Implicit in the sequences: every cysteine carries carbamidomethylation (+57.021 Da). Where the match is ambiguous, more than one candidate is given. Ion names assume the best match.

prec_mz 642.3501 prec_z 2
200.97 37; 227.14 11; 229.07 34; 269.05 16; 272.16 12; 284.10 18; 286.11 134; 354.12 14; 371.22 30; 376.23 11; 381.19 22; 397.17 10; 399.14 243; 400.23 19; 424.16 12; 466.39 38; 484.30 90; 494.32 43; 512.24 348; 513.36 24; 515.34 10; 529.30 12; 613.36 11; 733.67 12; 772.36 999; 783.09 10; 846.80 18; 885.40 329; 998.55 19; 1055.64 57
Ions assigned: 200.97: a(2); 229.07: b(2); 286.11: b(3); 371.22: a(4); 381.19: b(4)-H2O; 399.14: b(4); 484.30: a(5); 494.32: b(5)-H2O; 512.24: b(5); 513.36: b(5) 13C; 772.36: y(6); 885.40: y(7); 1055.64: y(9)
Best candidate: DLGLIPEEELR
Estimated confidence: 0.90
PTMs: none
Chemical formula: C56H94N14O20
Monoisotopic mass: 1282.6769 Da
Bonds covered: 4 of 10
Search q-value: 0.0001
Precursor neutral mass: 1282.686 Da
Stretches of unproven order: D1-L2, P6-R11

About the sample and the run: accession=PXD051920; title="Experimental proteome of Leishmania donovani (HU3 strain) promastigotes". The sample was taken from Leishmania donovani. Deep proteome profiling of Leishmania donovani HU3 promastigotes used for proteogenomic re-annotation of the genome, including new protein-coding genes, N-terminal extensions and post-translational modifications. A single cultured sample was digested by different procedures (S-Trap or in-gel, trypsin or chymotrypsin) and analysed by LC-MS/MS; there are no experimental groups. Experimental condition: strain: HU3; material: promastigote cells; time: mid-logarithmic growth phase; medium: RPMI with 10% fetal bovine serum and hemin. Proteins were subjected to digestion with trypsin. Acquisition instrument: LTQ Orbitrap Velos. The fragment scans are low resolution (about ±0.5 m/z).